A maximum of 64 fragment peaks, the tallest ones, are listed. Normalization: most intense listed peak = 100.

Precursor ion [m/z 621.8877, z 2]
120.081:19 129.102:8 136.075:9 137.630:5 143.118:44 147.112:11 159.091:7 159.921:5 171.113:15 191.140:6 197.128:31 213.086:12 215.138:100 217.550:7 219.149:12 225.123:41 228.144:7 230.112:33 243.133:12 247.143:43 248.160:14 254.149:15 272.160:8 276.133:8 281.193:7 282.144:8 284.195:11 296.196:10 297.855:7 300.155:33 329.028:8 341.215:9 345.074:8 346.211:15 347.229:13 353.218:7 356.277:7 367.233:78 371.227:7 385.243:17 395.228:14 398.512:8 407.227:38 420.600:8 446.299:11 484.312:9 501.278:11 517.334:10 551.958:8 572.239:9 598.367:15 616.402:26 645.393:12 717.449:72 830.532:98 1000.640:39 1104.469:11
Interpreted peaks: y1 = 147.11, y2 = 248.16, y3 = 347.23, y4 = 446.30, y5 = 517.33, y6 = 616.40, y7 = 717.45, y8 = 830.53, y10 = 1000.64, b2 = 243.13, b3 = 300.16, y1-H2O = 129.10, b2-H2O = 225.12, b3-H2O = 282.14, b4-H2O = 395.23, a2 = 215.14, a3 = 272.16, int LG-CO = 143.12, int LG = 171.11, int LGI = 284.20, int TVAV = 371.23, int GILT = 385.24
Candidate sequences:
1. ELGILTVAVVTK | very strong
PTMs: none | Formula: C57H103N13O17 | Theoretical neutral mass: 1241.7595 Da | Mass error: +1.1 ppm | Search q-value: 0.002 | Taxon: Candidatus Thiodictyon | Neutral mass: 1241.761 Da | Stretches of unproven order: E1-L2

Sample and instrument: Species of origin: Candidatus Thiodictyon syntrophicum str. Cad16. Sample details: strain: Cad16T; genome: GCA_002813775.1; material: cells from in situ dialysis bag culture; medium: autotrophic Pfennig's medium II; setting: Lake Cadagno chemocline, in situ. Digestion of the proteins employed trypsin. Tandem mass spectra were obtained on Q Exactive by means of HCD fragmentation.